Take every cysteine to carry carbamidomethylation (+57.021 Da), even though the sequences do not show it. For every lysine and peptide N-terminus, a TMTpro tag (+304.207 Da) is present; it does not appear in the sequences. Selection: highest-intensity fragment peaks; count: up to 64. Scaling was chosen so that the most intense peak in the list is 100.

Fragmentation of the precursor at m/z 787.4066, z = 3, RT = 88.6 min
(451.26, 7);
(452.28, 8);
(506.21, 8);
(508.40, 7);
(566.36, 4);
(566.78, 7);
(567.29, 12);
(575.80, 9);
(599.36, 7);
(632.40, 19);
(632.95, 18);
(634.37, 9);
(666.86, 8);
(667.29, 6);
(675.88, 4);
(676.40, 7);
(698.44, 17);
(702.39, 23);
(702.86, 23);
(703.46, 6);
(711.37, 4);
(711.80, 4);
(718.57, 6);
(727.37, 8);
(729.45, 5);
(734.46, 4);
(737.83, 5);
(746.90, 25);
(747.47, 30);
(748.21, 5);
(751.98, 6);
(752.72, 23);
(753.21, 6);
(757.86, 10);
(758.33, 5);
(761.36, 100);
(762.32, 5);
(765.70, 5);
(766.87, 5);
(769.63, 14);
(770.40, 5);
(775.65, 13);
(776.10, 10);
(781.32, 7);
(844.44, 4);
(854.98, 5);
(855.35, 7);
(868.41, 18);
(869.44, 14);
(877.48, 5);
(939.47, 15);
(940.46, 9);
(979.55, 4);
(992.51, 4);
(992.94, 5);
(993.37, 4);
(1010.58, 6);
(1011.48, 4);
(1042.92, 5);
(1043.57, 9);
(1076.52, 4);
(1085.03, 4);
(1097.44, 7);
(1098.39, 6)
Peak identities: 506.21 (y4) | 634.37 (y5) | 868.41 (y7) | 939.47 (y8) | 1010.58 (y9) | 1097.44 (y10) | 877.48 (b6) | 632.40 (b9^2) | 746.90 (b12^2) | 702.39 (b11-H2O^2) | 940.46 (y8 13C) | 1011.48 (y9 13C)
Shortlist: {"ASLATESWLSAASFQETTR": "90%"}
Modified residues: only the fixed ones | Intensity explained: 22% | From protein: DNA-directed RNA polymerase subunit beta' (rpoC, A0ABY3WDV2) | Observed mass: 2359.198 Da | Residues the ladder does not order: A1-E6, S7-L9, S13-F14, E16-R19

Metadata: The sample is from Streptomyces formicae. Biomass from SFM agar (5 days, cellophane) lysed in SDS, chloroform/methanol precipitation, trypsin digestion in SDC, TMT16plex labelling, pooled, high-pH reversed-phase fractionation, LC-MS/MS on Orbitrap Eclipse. Experimental condition: material: whole-cell biomass; medium: SFM agar; time: 5 days growth. Cleaved with trypsin. MS instrument: Orbitrap Eclipse | fragmentation: CID. Fragment masses are of low resolution, good to about 0.5 m/z.